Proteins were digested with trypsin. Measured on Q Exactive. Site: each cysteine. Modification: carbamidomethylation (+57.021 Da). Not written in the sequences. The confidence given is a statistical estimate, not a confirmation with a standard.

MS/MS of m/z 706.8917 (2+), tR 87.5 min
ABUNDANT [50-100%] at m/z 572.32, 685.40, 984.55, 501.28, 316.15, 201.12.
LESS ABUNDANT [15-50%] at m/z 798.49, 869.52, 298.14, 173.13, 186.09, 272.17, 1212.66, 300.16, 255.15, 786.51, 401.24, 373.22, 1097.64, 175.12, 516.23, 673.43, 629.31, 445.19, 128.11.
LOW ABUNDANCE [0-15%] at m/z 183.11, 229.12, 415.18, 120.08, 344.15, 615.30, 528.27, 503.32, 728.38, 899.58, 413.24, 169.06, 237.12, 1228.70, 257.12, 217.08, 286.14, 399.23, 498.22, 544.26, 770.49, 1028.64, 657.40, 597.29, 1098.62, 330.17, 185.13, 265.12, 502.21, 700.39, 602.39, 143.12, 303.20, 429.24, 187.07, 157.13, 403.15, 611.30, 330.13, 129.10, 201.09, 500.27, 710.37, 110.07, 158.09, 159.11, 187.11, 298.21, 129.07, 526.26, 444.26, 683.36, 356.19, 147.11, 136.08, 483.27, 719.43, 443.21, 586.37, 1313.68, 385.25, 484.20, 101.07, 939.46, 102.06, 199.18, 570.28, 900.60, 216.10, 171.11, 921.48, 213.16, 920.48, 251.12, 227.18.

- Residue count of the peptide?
  14 amino acid residues.

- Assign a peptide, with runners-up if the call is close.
  VTDIDALIAGATPR, probability 99%

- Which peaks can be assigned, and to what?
  572.32 [y6], 685.40 [y7], 984.55 [y10], 501.28 [y5], 316.15 [b3], 201.12 [b2], 798.49 [y8], 869.52 [y9], 298.14 [b3-H2O], 173.13 [a2], 272.17 [y2], 1212.66 [y12], 300.16 [internal IDA], 255.15 [y2-NH3], 401.24 [a4], 373.22 [y3], 1097.64 [y11], 175.12 [y1], 445.19 [internal TDID], 183.11 [b2-H2O], 229.12 [internal DI], 415.18 [internal DIDA], 344.15 [internal DID], 615.30 [b6], 728.38 [b7], 413.24 [internal IDAL], 217.08 [internal TD], 544.26 [b5], 597.29 [b6-H2O], 330.17 [internal TDI], 185.13 [internal AL], 700.39 [a7], 429.24 [b4], 187.07 [internal DA], 157.13 [internal AL-CO], 710.37 [b7-H2O], 158.09 [y1-NH3], 298.21 [internal ALI], 129.07 [internal AG], 526.26 [b5-H2O], 444.26 [y4], 356.19 [y3-NH3], 483.27 [y5-H2O], 101.07 [internal AG-CO], 199.18 [internal LI-CO], 227.18 [internal LI]

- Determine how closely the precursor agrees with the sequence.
  Calculated m/z 706.8908 implies an error of +1.2 ppm.

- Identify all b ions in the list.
  b2, b3, b4, b5, b6 and b7.

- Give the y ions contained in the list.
  y1, y2, y3, y4, y5, y6, y7, y8, y9, y10, y11 and y12.